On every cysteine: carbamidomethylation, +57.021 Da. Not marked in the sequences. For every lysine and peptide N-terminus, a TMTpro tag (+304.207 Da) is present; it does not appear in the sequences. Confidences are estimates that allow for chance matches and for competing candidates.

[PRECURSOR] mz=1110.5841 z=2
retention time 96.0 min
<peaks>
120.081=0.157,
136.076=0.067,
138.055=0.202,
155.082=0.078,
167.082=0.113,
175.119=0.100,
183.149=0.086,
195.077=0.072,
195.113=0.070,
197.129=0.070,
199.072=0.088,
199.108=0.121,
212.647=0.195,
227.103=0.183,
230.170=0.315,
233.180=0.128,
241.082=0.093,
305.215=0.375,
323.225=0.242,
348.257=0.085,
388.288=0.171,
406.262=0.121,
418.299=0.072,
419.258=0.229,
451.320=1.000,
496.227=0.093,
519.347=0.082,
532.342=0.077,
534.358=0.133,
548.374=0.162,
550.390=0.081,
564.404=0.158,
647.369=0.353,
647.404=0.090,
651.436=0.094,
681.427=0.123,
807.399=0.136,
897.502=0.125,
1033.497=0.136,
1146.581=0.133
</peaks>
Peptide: NLDCPELISEFM(+15.99)K, 0.99
Precursor error: +3.3 ppm
Intensity explained: 46%
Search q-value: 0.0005
Species: Mus musculus
Precursor neutral mass: 2219.154 Da
Interpreted peaks:
m/z 120.081: imm. F
m/z 305.215: cleaved tag
m/z 419.258: b1
m/z 451.320: y1
m/z 532.342: b2
m/z 534.358: y2-CH4SO
m/z 647.369: b3
m/z 681.427: y3-CH4SO
m/z 807.399: b4
m/z 897.502: y5-CH4SO
m/z 1033.497: b6
m/z 1146.581: b7

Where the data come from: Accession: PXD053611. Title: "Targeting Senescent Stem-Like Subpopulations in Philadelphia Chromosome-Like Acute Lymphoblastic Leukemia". Biological source: Mus musculus. Recorded for this sample: run type: fraction series; material: leukemia cells from xenograft; health: CRLF2-rearranged Ph-like B-cell acute lymphoblastic leukemia; treatment: ruxolitinib in vivo; extract: TiO2 phosphopeptide enrichment; mixed channels: ruxolitinib 0, 3, 7, 28, 56 days in two xenograft models; fraction: 8. Proteins were digested with trypsin. Measured on Q Exactive HF (HCD).